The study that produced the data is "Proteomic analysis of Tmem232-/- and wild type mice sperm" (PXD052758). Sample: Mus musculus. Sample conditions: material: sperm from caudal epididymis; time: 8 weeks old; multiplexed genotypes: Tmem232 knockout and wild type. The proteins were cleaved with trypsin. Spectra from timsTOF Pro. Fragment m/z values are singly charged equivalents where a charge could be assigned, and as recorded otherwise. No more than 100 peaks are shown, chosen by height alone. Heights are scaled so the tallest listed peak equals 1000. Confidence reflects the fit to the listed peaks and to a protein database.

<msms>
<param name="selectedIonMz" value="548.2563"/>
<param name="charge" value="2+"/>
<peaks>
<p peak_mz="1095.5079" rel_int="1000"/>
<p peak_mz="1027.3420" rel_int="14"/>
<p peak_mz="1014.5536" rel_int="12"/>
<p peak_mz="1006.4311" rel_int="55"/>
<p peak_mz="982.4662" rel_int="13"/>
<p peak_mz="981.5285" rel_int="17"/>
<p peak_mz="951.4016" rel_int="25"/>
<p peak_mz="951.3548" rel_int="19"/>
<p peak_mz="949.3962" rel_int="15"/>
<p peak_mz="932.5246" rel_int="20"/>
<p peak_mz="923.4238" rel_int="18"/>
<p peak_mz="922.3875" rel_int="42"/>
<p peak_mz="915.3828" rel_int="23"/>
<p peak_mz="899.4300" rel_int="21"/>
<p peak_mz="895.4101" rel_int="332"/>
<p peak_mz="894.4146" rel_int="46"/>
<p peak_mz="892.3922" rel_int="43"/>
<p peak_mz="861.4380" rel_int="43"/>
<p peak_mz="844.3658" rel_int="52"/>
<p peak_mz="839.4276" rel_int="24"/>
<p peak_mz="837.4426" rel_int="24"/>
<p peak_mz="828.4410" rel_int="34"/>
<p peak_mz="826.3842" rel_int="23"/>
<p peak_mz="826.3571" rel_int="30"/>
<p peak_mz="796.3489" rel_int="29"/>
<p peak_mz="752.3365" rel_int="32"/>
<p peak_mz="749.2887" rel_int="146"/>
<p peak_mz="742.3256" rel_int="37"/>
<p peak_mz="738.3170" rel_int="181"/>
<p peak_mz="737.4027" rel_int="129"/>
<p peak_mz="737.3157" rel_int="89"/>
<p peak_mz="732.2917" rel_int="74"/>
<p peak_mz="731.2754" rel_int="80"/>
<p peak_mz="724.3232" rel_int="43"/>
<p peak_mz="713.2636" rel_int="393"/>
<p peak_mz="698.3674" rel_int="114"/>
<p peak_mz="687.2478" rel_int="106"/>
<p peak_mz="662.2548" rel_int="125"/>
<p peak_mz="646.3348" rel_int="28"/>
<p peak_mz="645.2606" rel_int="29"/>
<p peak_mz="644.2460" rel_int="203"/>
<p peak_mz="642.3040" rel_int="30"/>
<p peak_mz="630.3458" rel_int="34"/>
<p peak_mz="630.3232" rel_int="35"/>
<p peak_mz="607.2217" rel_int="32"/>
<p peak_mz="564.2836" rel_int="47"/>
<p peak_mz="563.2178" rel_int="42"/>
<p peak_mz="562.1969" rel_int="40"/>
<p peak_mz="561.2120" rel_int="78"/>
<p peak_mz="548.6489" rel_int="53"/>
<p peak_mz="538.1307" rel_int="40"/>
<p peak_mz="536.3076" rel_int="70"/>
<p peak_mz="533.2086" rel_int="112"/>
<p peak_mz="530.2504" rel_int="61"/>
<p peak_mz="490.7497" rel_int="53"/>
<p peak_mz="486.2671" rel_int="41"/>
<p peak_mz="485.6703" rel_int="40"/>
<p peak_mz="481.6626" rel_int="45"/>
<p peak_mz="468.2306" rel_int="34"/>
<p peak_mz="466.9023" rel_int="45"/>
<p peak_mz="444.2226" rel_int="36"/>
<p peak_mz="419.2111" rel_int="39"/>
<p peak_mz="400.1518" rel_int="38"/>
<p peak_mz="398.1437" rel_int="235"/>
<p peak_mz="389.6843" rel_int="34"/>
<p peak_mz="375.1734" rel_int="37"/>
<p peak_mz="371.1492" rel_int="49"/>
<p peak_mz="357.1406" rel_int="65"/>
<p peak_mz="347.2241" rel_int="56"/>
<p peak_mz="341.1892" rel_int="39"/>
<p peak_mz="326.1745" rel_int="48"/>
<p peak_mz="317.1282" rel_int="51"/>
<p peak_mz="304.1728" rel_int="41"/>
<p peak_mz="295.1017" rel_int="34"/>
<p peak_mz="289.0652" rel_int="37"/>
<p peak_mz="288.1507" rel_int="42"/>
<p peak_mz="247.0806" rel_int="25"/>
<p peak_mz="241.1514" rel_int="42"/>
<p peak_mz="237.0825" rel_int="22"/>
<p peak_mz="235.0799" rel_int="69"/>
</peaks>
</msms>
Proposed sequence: HN[-17.0265]YYTSISK (fair)
Observed mass: 1094.498 Da
Marked peaks:
1095.5079	precursor
398.1437	b3
644.2460	b5-18
749.2887	b6
662.2548	b5
698.3674	y6
533.2086	a4
731.2754	b6-18
561.2120	b4
235.0799	b2
347.2241	y3
844.3658	b7-18
861.4380	y7
949.3962	b8